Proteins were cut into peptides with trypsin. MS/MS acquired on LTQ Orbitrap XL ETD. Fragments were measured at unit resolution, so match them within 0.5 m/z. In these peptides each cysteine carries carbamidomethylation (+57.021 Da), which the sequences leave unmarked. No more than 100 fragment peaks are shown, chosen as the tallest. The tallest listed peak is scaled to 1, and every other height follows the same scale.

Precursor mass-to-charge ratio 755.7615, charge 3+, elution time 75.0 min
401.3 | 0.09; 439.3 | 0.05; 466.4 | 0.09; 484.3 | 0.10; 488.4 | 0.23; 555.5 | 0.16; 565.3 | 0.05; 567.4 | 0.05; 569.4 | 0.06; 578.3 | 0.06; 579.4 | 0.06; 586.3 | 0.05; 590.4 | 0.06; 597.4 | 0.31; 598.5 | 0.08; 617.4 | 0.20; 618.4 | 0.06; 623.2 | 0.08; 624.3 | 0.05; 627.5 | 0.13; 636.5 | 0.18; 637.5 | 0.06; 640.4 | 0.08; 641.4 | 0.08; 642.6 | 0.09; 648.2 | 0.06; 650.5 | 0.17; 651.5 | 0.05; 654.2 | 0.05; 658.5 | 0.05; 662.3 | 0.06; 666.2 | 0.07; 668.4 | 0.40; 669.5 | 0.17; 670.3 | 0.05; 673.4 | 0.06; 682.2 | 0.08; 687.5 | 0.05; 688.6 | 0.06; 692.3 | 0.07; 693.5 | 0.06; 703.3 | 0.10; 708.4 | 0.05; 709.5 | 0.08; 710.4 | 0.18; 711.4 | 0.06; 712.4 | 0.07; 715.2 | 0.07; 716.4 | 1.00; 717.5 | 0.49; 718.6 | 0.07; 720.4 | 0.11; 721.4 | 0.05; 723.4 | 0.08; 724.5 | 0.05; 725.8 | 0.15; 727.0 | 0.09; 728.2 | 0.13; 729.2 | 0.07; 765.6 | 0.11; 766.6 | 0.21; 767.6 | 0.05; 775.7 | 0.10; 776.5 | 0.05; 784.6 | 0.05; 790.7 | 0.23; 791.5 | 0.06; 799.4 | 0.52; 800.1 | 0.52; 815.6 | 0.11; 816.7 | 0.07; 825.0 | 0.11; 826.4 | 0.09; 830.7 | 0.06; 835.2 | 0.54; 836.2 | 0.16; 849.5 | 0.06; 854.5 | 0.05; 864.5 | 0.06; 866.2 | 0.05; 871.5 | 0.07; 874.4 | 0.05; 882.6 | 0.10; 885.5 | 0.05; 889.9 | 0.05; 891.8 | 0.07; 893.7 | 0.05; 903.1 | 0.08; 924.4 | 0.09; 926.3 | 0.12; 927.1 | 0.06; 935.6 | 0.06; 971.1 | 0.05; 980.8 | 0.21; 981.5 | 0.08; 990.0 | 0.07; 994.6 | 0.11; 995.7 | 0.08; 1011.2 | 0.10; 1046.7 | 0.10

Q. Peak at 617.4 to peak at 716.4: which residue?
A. Gap: 99.0 | Match: valine (V) | Residue mass: 99.1

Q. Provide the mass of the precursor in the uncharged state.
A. M = (m/z − 1.00728) × 3 = 2264.263 Da.

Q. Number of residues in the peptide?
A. 21 residues in total.

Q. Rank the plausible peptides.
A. LLSGLIAPQTPEETVVESILR
Estimated confidence: confident

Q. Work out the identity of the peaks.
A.
y3	401.3
b5	484.3
y4	488.4
b6	597.4
b6 M+1	598.5
y5	617.4
y5 M+1	618.4
y11 2+	636.5
b7	668.4
b7 M+1	669.5
y6	716.4
y6 M+1	717.5
b14 2+	725.8
b8	765.6
b15-H2O 2+	766.6
b15 2+	775.7
y14 2+	799.4
y7	815.6
y7 M+1	816.7
b16 2+	825.0
y15 2+	835.2
b10	994.6
b10 M+1	995.7